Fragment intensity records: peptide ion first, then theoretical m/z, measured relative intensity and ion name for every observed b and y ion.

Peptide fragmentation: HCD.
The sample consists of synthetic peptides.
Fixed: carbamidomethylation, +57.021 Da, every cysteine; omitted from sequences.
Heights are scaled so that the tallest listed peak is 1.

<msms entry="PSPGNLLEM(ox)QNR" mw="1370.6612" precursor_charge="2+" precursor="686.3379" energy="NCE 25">
<peak_mz>175.119 185.092 289.162 339.166 417.220 453.209 564.256 566.293 594.296 637.812 679.377 693.298 806.383 808.420 919.467 1033.510 1090.531 1187.584 1197.557 1274.616</peak_mz>
<rel>0.01 0.04 0.01 0.01 0.01 0.01 0.02 0.02 1.00 0.10 0.01 0.05 0.06 0.01 0.02 0.01 0.02 0.07 0.01 0.01</rel>
<assignment>"y1" "b2" "y2" "b4" "y3" "b5" "y4" "b6" "y10 2+" "y11 2+" "b7" "y5" "y6" "b8" "y7" "y8" "y9" "y10" "b11" "y11"</assignment>
</msms>

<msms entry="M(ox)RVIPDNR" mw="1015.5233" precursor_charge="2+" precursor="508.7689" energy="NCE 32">
<peak_mz>175.119 289.162 304.144 501.242 516.296 614.326 713.394 728.376 842.419</peak_mz>
<rel>0.09 1.00 0.01 0.09 0.05 0.03 0.06 0.35 0.02</rel>
<assignment>"y1" "y2" "b2" "y4" "b4" "y5" "y6" "b6" "b7"</assignment>
</msms>

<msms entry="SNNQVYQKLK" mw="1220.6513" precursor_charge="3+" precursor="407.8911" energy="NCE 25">
<peak_mz>147.113 194.650 202.082 258.679 260.197 316.125 340.211 388.292 389.745 444.184 453.774 510.795 516.350 543.252 567.817 679.414 778.482 834.374 906.541</peak_mz>
<rel>0.32 0.02 0.50 0.02 0.17 0.07 0.43 0.19 0.17 0.16 0.20 1.00 0.34 0.12 0.50 0.72 0.29 0.02 0.05</rel>
<assignment>"y1" "y3 2+" "b2" "y4 2+" "y2" "b3" "y5 2+" "y3" "y6 2+" "b4" "y7 2+" "y8 2+" "y4" "b5" "y9 2+" "y5" "y6" "b7" "y7"</assignment>
</msms>

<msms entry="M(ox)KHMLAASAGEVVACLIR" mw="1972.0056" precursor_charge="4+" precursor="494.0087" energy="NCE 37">
<peak_mz>175.119 281.163 288.203 316.681 364.683 400.201 401.287 443.717 479.236 507.747 544.300 561.318 572.268 621.802 632.355 657.321 728.358 731.423 799.395 830.492 886.427 957.464 1014.486 1143.529</peak_mz>
<rel>0.23 0.05 0.13 0.02 0.02 0.02 0.25 0.06 0.08 0.13 0.04 0.52 0.26 0.05 1.00 0.03 0.05 0.33 0.05 0.02 0.03 0.04 0.08 0.11</rel>
<assignment>"y1" "y4 2+" "y2" "y5 2+" "b6 2+" "b7 2+" "y3" "b8 2+" "b9 2+" "b10 2+" "y10 2+" "y4" "b11 2+" "b12 2+" "y5" "b5" "b6" "y6" "b7" "y7" "b8" "b9" "b10" "b11"</assignment>
</msms>

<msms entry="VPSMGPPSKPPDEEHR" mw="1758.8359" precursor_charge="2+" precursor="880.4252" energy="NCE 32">
<peak_mz>175.119 197.128 284.160 312.178 441.220 472.222 569.275 570.263 596.291 644.818 673.328 685.290 738.849 753.360 782.365 830.891 879.396 881.455 1007.490 1094.522 1190.587 1191.575 1288.628 1345.650 1448.673 1563.722 1585.732</peak_mz>
<rel>0.13 0.06 0.05 0.24 0.04 0.05 0.06 0.21 0.05 0.49 0.23 0.04 0.18 0.03 0.22 0.60 1.00 0.18 0.09 0.07 0.06 0.24 0.26 0.21 0.04 0.14 0.05</rel>
<assignment>"y1" "b2" "b3" "y2" "y3" "b5" "b6" "y4" "y10 2+" "y11 2+" "y12 2+" "y5" "y13 2+" "b8" "y14 2+" "y15 2+" "y7" "b9" "y8" "y9" "b12" "y10" "y11" "y12" "b14" "y14" "b15"</assignment>
</msms>

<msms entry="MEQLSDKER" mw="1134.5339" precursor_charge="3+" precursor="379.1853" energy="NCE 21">
<peak_mz>175.119 216.632 261.090 274.145 304.162 317.661 374.203 389.149 432.257 438.233 502.233 502.754 547.283 634.315 747.400</peak_mz>
<rel>0.03 0.02 0.09 0.01 0.03 0.04 0.08 0.03 0.04 0.32 0.01 1.00 0.04 0.11 0.08</rel>
<assignment>"y1" "y3 2+" "b2" "y4 2+" "y2" "y5 2+" "y6 2+" "b3" "y3" "y7 2+" "b4" "y8 2+" "y4" "y5" "y6"</assignment>
</msms>

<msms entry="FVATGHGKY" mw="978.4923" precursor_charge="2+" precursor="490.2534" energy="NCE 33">
<peak_mz>182.081 247.144 281.143 310.176 318.181 331.666 367.185 416.719 419.229 504.257 561.278 613.309 662.326 670.331 733.363 832.431</peak_mz>
<rel>0.06 0.35 0.01 0.04 0.04 0.03 0.20 0.04 0.01 0.12 0.15 0.01 0.21 0.01 1.00 0.14</rel>
<assignment>"y1" "b2" "y5 2+" "y2" "b3" "y6 2+" "y7 2+" "y8 2+" "b4" "y4" "y5" "b6" "y6" "b7" "y7" "y8"</assignment>
</msms>

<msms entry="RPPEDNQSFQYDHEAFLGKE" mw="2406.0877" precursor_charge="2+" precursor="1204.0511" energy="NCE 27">
<peak_mz>254.161 446.261 480.257 593.329 595.283 664.366 793.409 807.850 872.372 907.890 930.468 981.424 1037.966 1066.477 1130.525 1199.544 1208.558 1477.634 1743.736 1814.773</peak_mz>
<rel>0.18 0.08 0.06 0.15 0.49 0.34 0.08 0.05 0.24 0.41 0.53 0.69 0.70 0.34 1.00 0.07 0.06 0.28 0.06 0.07</rel>
<assignment>"b2" "y4" "b4" "y5" "b5" "y6" "y7" "b13 2+" "b14 2+" "b15 2+" "y8" "b16 2+" "b17 2+" "b18 2+" "b19 2+" "b10" "y10" "b12" "b14" "b15"</assignment>
</msms>

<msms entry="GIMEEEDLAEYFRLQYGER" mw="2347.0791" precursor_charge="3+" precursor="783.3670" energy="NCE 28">
<peak_mz>171.113 175.119 181.095 302.153 431.196 534.783 616.315 680.836 716.354 765.389 772.896 830.410 894.931 959.453 1023.974 1068.558 1089.494</peak_mz>
<rel>0.15 0.10 0.05 0.10 0.14 0.05 0.14 0.08 0.38 0.52 0.29 0.44 0.56 1.00 0.82 0.10 0.16</rel>
<assignment>"b2" "y1" "y3 2+" "b3" "b4" "y8 2+" "y9 2+" "y10 2+" "y11 2+" "y6" "y12 2+" "y13 2+" "y14 2+" "y15 2+" "y16 2+" "y8" "y17 2+"</assignment>
</msms>

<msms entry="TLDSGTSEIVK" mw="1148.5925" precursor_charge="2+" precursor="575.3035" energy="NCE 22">
<peak_mz>147.113 215.139 246.181 330.166 359.265 410.724 417.198 468.238 474.219 488.308 524.780 662.299 676.388 733.409 791.342 820.441 904.426 935.468 1003.494 1048.552</peak_mz>
<rel>0.04 0.53 0.02 0.14 0.01 0.01 0.04 0.02 0.01 0.01 0.04 0.01 0.04 0.12 0.01 0.20 0.01 1.00 0.02 0.01</rel>
<assignment>"y1" "b2" "y2" "b3" "y3" "y8 2+" "b4" "y9 2+" "b5" "y4" "y10 2+" "b7" "y6" "y7" "b8" "y8" "b9" "y9" "b10" "y10"</assignment>
</msms>

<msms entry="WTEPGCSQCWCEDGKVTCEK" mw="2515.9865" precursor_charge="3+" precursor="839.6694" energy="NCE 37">
<peak_mz>147.113 276.155 288.134 411.213 436.186 537.234 613.263 636.302 706.303 764.397 786.318 821.419 936.445 1050.916 1065.488 1225.519 1411.598 1571.629</peak_mz>
<rel>0.21 0.20 0.27 0.07 0.55 1.00 0.13 0.53 0.06 0.22 0.17 0.64 0.30 0.41 0.26 0.43 0.19 0.11</rel>
<assignment>"y1" "y2" "b2" "y7 2+" "y3" "y4" "y10 2+" "y5" "y11 2+" "y6" "y12 2+" "y7" "y8" "y17 2+" "y9" "y10" "y11" "y12"</assignment>
</msms>

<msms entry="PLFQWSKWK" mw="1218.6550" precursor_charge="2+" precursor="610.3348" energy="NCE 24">
<peak_mz>147.113 211.144 333.192 358.213 486.271 505.266 537.282 548.319 561.808 672.350 734.398 862.457 887.477 1009.525 1073.557 1122.609</peak_mz>
<rel>0.18 0.56 0.29 0.21 0.21 0.30 0.05 0.18 0.27 0.14 0.24 0.32 0.23 1.00 0.15 0.17</rel>
<assignment>"y1" "b2" "y2" "b3" "b4" "y7 2+" "b8 2+" "y4" "y8 2+" "b5" "y5" "y6" "b7" "y7" "b8" "y8"</assignment>
</msms>

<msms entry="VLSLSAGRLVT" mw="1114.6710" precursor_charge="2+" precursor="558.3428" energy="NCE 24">
<peak_mz>120.066 213.160 219.134 300.192 332.218 352.208 392.737 408.751 413.276 449.279 452.267 488.319 498.814 500.308 508.809 545.341 571.345 616.378 703.410 784.468 816.494 897.552 903.526 996.620 1016.610</peak_mz>
<rel>0.08 0.74 0.06 0.33 0.01 0.02 0.07 0.03 0.07 0.22 0.10 0.02 0.29 0.13 0.07 0.34 0.05 0.54 0.86 0.12 0.19 0.14 1.00 0.06 0.06</rel>
<assignment>"y1" "b2" "y2" "b3" "y3" "y7 2+" "b8 2+" "y8 2+" "b4" "b9 2+" "y9 2+" "y4" "b10 2+" "b5" "y10 2+" "y5" "b6" "y6" "y7" "b8" "y8" "b9" "y9" "b10" "y10"</assignment>
</msms>

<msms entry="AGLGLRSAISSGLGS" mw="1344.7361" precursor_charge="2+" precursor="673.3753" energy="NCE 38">
<peak_mz>106.050 129.066 163.071 242.150 276.155 299.171 328.198 333.177 363.716 412.255 420.209 420.259 463.775 507.241 535.801 568.357 620.854 655.389 726.426 839.510 926.542 934.495 1013.574 1047.579 1070.595 1104.601 1183.679 1240.701</peak_mz>
<rel>0.24 0.06 0.40 0.07 0.07 0.10 0.02 0.03 0.09 0.03 0.01 0.04 0.03 0.01 0.01 0.11 0.01 0.11 0.37 0.29 0.12 0.03 0.08 0.01 1.00 0.04 0.05 0.01</rel>
<assignment>"y1" "b2" "y2" "b3" "y3" "b4" "b7 2+" "y4" "b8 2+" "b5" "y5" "b9 2+" "b10 2+" "y6" "b12 2+" "b6" "b14 2+" "b7" "b8" "b9" "b10" "y10" "b11" "y11" "b12" "y12" "b13" "b14"</assignment>
</msms>